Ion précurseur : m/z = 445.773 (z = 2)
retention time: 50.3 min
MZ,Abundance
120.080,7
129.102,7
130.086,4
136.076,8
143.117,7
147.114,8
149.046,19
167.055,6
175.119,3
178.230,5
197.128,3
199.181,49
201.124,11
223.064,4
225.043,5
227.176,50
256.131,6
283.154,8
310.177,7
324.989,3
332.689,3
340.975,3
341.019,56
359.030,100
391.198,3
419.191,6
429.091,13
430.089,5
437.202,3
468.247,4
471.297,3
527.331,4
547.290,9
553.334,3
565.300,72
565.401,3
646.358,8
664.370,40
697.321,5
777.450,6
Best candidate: LLVPGTYK (0.99)
Modifications: none; Elemental formula: C43H71N9O11; Matched intensity: 52%; Bonds covered: 6 of 7; Protein: Carboxypeptidase D (Cpd, O89001); Location: 833-840; Protein's organism: Mus musculus
Fragment annotation:
mz,ion
129.102,y1-H2O
130.086,y1-NH3
136.076,imm(Y)
147.114,y1
197.128,VP internal
199.181,a2
227.176,b2
256.131,PGT internal
283.154,y5++
310.177,y2
332.689,y6++
419.191,PGTY internal
468.247,y4
547.290,y5-H2O
565.300,y5
646.358,y6-H2O
664.370,y6
777.450,y7

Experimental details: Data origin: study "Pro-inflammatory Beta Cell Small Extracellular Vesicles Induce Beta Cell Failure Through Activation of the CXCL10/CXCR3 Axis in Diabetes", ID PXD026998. The sample under study is from Mus musculus. Sample details: strain: MIN6; material: small extracellular vesicles from beta cells. The digestion used trypsin. The instrument in this experiment was Orbitrap Fusion Lumos; ions were fragmented by HCD.